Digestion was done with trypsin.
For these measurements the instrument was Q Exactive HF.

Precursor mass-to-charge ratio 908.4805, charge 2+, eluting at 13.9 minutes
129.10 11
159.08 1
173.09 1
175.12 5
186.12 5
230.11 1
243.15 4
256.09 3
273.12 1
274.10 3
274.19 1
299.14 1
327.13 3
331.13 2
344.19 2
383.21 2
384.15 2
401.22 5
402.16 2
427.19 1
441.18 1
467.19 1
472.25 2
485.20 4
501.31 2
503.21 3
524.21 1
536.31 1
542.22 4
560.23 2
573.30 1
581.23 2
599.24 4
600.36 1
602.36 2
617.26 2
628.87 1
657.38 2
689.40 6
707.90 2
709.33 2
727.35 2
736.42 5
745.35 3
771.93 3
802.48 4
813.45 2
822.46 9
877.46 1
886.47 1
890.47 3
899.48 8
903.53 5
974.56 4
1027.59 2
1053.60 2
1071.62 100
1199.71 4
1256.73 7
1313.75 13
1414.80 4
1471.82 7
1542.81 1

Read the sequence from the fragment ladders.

Charge 2+ and m/z 908.4805 put the neutral mass of the precursor at 1814.946 Da.

y ladder (C-terminus first), start = water + proton (19.018):
y1 175.12: +156.10 = R
y2 274.19: +99.07 = V
y 501.31: +227.12 = perhaps A + R, or L/I + N, or Q + V (order unknown)
y 602.36: +101.05 = T
y 689.40: +87.04 = S
y 802.48: +113.08 = L/I
y 903.53: +101.05 = T
y 974.56: +71.03 = A
y 1071.62: +97.06 = P
y 1199.71: +128.09 = K
y 1256.73: +57.02 = G
y 1313.75: +57.02 = G
y 1414.80: +101.05 = T
y 1471.82: +57.02 = G
MH+ minus the last y ion: 344.13 = residues not identified by this step

b ions, from the N-terminus, starting at a proton (1.007):
b 274.10: +273.09 = perhaps S + W (order unknown)
b 402.16: +128.06 = perhaps Q, or A + G (order unknown)
b 503.21: +101.05 = T
b 560.23: +57.02 = G
b 617.26: +57.03 = G
b 745.35: +128.09 = K

Given the precursor mass, the b ion at 274.10 and the y ion at 1471.82 break bonds that are 71.04 apart: A

Putting the steps together: [273.09 Da]AGTGGKPATLST[227.12 Da]VR. This is not a full sequence. Any L could be I.

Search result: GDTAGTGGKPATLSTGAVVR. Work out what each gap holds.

GDT accounts for the 273.09 gap (calc. 273.096).
GAV accounts for the 227.12 gap (calc. 227.127).
Peptide mass: 1814.949 Da (calculated).

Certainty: 99%
Ions assigned: int GT = 159.08, int TA = 173.09, y(1) = 175.12, int GK = 186.12, int TAG = 230.11, int GGK = 243.15, b(3)-H2O = 256.09, int GTGG = 273.12, b(3) = 274.10, y(2) = 274.19, b(4)-H2O = 327.13, int TGGK = 344.19, b(5)-H2O = 384.15, b(5) = 402.16, b(6)-H2O = 485.20, y(5) = 501.31, b(6) = 503.21, y(11)^2 = 536.31, b(7)-H2O = 542.22, b(7) = 560.23, b(8)-H2O = 599.24, y(12)^2 = 600.36, y(6) = 602.36, b(8) = 617.26, y(13)^2 = 628.87, y(14)^2 = 657.38, y(7) = 689.40, y(15)^2 = 707.90, b(9)-H2O = 727.35, y(16)^2 = 736.42, b(9) = 745.35, y(17)^2 = 771.93, y(8) = 802.48, y(18)-H2O^2 = 813.45, y(18)^2 = 822.46, parent-H2O^2 = 899.48, y(9) = 903.53, y(10) = 974.56, y(11)-H2O = 1053.60, y(11) = 1071.62, y(12) = 1199.71, y(13) = 1256.73, y(14) = 1313.75, y(15) = 1414.80, y(16) = 1471.82